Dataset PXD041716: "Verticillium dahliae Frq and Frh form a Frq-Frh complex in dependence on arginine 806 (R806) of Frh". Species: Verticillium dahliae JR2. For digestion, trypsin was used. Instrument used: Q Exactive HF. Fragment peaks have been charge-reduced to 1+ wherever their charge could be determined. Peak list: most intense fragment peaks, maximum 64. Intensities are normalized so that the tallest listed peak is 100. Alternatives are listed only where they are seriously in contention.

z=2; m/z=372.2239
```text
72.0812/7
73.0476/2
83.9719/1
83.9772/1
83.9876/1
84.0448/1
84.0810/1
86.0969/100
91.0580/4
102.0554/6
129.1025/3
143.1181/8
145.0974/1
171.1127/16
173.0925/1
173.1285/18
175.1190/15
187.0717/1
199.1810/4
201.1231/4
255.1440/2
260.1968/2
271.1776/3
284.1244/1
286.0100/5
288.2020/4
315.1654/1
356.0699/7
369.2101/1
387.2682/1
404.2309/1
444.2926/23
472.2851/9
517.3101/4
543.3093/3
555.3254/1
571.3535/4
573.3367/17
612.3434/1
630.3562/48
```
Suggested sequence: LGEGVIR
How sure: 99%
Precursor mass error: -0.7 ppm
Cleavages seen: 6 of 6
From protein: Cupin type-1 domain-containing protein (BJF96_g6168, A0A2J8DTG0)
Protein positions: 146-152
Neutral mass: 742.433 Da
Labelled peaks: 72.0812 imm V, 84.0448 imm E-H2O, 86.0969 imm L/I, 102.0554 imm E, 143.1181 a2, 171.1127 b2, 175.1190 y1, 187.0717 internal GE, 271.1776 y2-NH3, 288.2020 y2, 387.2682 y3, 444.2926 y4, 555.3254 y5-H2O, 573.3367 y5, 612.3434 y6-H2O, 630.3562 y6